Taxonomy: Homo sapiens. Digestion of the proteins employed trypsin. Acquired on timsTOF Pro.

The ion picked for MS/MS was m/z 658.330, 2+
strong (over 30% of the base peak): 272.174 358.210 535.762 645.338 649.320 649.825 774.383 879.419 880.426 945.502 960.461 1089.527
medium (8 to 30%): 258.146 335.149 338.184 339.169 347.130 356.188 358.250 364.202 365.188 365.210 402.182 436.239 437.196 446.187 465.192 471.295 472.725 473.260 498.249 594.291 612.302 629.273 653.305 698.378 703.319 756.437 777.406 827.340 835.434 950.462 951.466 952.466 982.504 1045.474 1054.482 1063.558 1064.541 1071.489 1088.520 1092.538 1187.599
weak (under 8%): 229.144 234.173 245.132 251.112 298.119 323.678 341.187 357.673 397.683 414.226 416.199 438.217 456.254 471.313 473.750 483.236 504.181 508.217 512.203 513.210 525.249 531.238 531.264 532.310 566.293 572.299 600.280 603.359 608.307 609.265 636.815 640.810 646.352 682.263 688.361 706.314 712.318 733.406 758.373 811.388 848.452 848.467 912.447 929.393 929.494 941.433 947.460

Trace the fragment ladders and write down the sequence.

The precursor m/z of 658.330 at charge 2+ translates to a neutral mass of 1314.645 Da.

y-ion ladder, read starting at the C-terminus, from H2O plus a proton (19.018):
y? 358.210: +339.192 = an open gap
y? 471.295: +113.085 = L/I
y? 645.338: +174.043 = C(+71.04)
y? 774.383: +129.045 = E
y? 960.461: +186.078 = W
y? 1088.520: +128.059 = Q
y? 1187.599: +99.079 = V
The gap from the last y ion to the whole peptide (MH+) is 128.05, which corresponds to Q

These steps get as far as QVQWEC[+71.0371]L[339.192], leaving the gaps open. L is written for L/I.

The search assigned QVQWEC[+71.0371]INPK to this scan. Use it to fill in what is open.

- NPK: calculated 339.191, observed 339.192
The whole peptide comes to 1314.639 Da, against 1314.645 measured.

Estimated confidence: 0.99
Fragment annotation: y7 at 960.46, parent-17^2+ at 649.83, y6 at 774.38, parent-18^2+ at 649.32, y5 at 645.34, y3 at 358.21, y8-18^2+ at 535.76, b3-17 at 339.17, y8-17 at 1071.49, b3-18 at 338.18, y8 at 1088.52, y4 at 471.30, b3 at 356.19, b5-18 at 653.31, internal-C[+71.0371]IN at 402.18, y9 at 1187.60, y9^2+ at 594.29, b6-18 at 827.34, b8-18 at 1054.48, b7-17 at 941.43, y3-17 at 341.19, b4-17 at 525.25